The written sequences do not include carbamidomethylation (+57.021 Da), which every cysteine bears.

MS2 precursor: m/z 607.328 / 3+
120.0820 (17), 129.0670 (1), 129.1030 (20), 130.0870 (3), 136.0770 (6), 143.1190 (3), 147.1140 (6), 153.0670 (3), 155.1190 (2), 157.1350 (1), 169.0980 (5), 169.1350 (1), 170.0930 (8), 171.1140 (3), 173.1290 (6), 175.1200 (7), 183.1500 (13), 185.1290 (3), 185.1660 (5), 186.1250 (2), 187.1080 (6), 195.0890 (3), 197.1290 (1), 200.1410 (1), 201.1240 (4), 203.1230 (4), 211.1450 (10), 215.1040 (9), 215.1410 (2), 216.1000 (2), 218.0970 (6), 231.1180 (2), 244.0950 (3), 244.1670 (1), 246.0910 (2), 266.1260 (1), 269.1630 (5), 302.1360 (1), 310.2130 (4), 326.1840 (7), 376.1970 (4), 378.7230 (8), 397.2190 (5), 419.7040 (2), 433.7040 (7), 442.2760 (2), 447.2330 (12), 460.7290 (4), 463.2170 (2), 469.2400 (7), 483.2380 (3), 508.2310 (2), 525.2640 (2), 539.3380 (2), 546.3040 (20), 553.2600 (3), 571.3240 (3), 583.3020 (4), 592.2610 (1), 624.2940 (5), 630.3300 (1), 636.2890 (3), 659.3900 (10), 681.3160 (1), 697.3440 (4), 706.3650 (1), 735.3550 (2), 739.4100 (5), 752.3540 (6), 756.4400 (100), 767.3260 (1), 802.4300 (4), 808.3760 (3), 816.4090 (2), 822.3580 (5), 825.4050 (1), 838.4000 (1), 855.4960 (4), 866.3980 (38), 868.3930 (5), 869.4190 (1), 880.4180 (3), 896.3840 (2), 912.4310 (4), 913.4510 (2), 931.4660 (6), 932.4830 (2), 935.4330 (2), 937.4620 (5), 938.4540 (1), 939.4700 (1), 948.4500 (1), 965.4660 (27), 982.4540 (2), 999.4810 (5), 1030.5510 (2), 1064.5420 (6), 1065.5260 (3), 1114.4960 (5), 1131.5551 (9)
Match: VMQGHAGANVVPLVASNR, near certain, 99%
Chemical formula: C77H130N26O23S; Theoretical neutral mass: 1818.9523 Da; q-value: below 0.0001; Observed mass: 1818.962 Da
Peak identities: 756.4400: y7 | 866.3980: b9 | 965.4660: b10 | 546.3040: y5 | 183.1500: int(PL-CO) | 447.2330: y4 | 211.1450: int(PL) | 659.3900: y6 | 378.7230: y7++ | 175.1200: y1 | 433.7040: b9++ | 752.3540: b8 | 1064.5420: b11 | 624.2940: b6 | 739.4100: y7-NH3 | 203.1230: a2 | 855.4960: y8 | 310.2130: int(VPL) | 376.1970: y3 | 195.0890: int(GH) | 143.1190: int(VA-CO) | 553.2600: b5 | 171.1140: int(VA) | 483.2380: b10++ | 231.1180: b2 | 525.2640: a5 | 197.1290: int(VP) | 838.4000: a9 | 169.1350: int(VP-CO) | 948.4500: b10-NH3 | 266.1260: int(GHA) | 129.0670: int(AG) | 681.3160: b7

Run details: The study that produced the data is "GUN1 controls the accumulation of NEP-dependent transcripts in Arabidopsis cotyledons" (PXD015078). Sample origin: Arabidopsis thaliana. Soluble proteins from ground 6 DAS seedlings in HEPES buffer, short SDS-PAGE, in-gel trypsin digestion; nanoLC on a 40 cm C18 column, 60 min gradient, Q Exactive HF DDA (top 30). Proteins were digested with trypsin.